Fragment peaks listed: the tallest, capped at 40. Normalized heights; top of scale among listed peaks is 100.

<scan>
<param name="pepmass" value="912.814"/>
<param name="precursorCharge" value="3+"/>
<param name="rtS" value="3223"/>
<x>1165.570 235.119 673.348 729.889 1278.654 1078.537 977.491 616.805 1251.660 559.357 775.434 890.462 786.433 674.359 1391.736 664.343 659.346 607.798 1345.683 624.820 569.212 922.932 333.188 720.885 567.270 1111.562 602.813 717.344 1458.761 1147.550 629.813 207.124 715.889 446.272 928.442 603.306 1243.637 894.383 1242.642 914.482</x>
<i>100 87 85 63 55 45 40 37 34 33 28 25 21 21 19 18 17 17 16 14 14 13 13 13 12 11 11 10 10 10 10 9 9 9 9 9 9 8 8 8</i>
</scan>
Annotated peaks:
- a2, 207.12
- b2, 235.12
- y3, 333.19
- y4, 446.27
- y5, 559.36
- b11^2, 567.27
- b12-H2O^2, 607.80
- b12^2, 616.81
- b13-H2O^2, 664.34
- b13^2, 673.35
- b14-H2O^2, 720.89
- b14^2, 729.89
- y7, 775.43
- b15^2, 786.43
- y8, 890.46
- y9, 977.49
- y10, 1078.54
- y11-H2O, 1147.55
- y11, 1165.57
- y24-H2O^2, 1242.64
- y24^2, 1251.66
- y12, 1278.65
- b13, 1345.68
- y13, 1391.74
- b14, 1458.76
Putative IDs:
1. PHSSEGRPTPSVLLLSTSDTDLLSAR: secure, 99%
Calculated monoisotopic mass: 2735.4090 Da; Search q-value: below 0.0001; Neutral mass: 2735.420 Da

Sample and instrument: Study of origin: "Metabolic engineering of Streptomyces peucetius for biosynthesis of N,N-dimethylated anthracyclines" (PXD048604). Species of origin: Streptomyces peucetius subsp. caesius. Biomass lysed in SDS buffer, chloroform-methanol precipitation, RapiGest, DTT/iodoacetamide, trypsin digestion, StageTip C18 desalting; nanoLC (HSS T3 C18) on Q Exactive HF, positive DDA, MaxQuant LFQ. Protein digestion was performed with trypsin. Fragmentation by HCD; spectra measured on Q Exactive HF.